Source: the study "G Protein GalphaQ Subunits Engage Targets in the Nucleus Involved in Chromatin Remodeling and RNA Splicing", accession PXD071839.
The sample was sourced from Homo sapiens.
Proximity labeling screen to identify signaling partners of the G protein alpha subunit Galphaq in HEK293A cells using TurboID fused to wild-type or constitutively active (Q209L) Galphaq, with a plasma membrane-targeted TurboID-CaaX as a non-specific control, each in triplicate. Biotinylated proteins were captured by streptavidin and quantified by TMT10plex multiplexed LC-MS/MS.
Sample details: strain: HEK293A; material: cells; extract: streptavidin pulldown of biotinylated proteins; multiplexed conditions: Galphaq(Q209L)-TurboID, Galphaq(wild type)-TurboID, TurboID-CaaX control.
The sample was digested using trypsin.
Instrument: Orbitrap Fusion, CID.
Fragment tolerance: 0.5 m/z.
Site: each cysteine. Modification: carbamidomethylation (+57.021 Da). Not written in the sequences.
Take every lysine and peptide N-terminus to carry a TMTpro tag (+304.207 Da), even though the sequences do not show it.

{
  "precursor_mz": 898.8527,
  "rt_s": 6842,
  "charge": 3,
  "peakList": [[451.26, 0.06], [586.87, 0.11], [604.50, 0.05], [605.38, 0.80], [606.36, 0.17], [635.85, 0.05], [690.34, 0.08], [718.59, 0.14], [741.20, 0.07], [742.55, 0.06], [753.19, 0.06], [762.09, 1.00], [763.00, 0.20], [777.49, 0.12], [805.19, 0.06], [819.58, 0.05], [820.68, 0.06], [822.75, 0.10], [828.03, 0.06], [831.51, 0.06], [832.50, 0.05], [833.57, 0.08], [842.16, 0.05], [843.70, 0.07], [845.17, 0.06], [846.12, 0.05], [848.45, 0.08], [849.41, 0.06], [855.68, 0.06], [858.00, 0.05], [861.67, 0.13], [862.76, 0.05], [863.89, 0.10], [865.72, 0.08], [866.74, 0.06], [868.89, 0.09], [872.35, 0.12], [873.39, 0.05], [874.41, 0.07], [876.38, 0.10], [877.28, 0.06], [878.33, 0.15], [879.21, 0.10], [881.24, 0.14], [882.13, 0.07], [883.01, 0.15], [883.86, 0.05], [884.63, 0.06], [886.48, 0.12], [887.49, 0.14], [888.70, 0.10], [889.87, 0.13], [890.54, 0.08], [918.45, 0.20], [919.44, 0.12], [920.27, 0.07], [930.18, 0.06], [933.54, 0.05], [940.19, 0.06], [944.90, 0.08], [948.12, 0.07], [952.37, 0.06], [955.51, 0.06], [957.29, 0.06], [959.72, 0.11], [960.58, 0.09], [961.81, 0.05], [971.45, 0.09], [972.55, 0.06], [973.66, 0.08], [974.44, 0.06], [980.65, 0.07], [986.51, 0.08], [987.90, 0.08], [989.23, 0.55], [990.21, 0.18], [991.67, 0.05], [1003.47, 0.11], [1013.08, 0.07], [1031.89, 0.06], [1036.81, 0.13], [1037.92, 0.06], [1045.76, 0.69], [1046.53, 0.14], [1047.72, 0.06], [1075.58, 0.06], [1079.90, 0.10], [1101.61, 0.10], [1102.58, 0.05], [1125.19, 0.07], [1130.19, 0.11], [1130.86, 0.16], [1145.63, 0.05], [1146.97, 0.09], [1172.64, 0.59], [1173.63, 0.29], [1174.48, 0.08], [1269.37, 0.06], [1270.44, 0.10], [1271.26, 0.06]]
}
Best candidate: AQSVSPVQAPPPGGSAQLLPGK
Assignment confidence: 0.99
Modified residues: only the fixed ones; Molecular formula: C108[13C]14H202N28[15N]4O35; Monoisotopic mass: 2693.5361 Da; Error: +0.0 ppm; Explained intensity: 45%; Protein: Protein capicua homolog (CIC, Q96RK0); Protein's organism: Homo sapiens; Neutral mass: 2693.536 Da
Fragment annotation: y1 (451.26); y3 (605.38); y3 iso1 (606.36); b4 (690.34); y4 (718.59); y13(2+) (762.09); b5 (777.49); y5 (831.51); y15(2+) (861.67); b6 (874.41); y6 or y17(2+) (959.72); b7 (973.66); b18(2+) (989.23); y18(2+) (1003.47); b19-18(2+) (1036.81); b19(2+) (1045.76); b8 (1101.61); b8 iso1 (1102.58); b9 (1172.64); b9 iso1 (1173.63)